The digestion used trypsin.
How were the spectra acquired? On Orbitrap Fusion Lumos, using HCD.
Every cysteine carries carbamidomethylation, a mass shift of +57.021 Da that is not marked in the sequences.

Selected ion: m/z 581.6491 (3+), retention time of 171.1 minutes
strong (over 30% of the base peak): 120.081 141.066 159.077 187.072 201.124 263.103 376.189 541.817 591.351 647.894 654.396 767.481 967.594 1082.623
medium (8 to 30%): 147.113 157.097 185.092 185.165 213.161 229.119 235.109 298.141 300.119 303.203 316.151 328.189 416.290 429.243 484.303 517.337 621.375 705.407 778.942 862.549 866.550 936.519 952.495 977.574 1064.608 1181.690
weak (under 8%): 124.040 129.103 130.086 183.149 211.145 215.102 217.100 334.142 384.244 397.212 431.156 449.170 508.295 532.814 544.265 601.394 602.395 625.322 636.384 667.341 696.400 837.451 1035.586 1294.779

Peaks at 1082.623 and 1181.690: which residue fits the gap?
Taking the difference yields 99.067, in agreement with valine (V), residue mass 99.068.

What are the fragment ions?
{"y1+": 147.113, "y3+": 303.203, "y4+": 416.290, "y5+": 517.337, "y6+": 654.396, "y7+": 767.481, "y7++": 384.244, "y8+": 866.550, "y9+": 967.594, "y9++": 484.303, "y10+": 1082.623, "y10++": 541.817, "y11+": 1181.690, "y11++": 591.351, "y12+": 1294.779, "y12++": 647.894, "y13++": 705.407, "y14++": 778.942, "b2+": 187.072, "b3+": 334.142, "b4+": 449.170, "y1-H2O+": 129.103, "y1-NH3+": 130.086, "y6-H2O+": 636.384, "y10-H2O+": 1064.608, "y10-H2O++": 532.814, "y13-H2O++": 696.400, "b4-H2O+": 431.156, "a2+": 159.077, "internal-GV": 157.097, "internal-LV-CO": 185.165, "internal-TV": 201.124, "internal-LV": 213.161, "internal-VD": 215.102, "internal-DL": 229.119, "internal-FD-CO": 235.109, "internal-FD": 263.103, "internal-VDT-H2O": 298.141, "internal-VDT": 316.151, "internal-DLV": 328.189, "internal-FDL": 376.189, "imm F": 120.081}

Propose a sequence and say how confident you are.
GEFDLVDTVLHTLGVK, high, 99%

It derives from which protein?
Cystathionine beta-synthase cbs-1 (cbs-1, G5EFH8), residues 114 to 129.

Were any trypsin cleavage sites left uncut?
No missed cleavages.

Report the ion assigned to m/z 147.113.
The ion at m/z 147.113 is y1+, corresponding to the last residue (K), charge 1+.

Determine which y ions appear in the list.
y1, y3, y4, y5, y6, y7, y8, y9, y10, y11, y12, y13 and y14.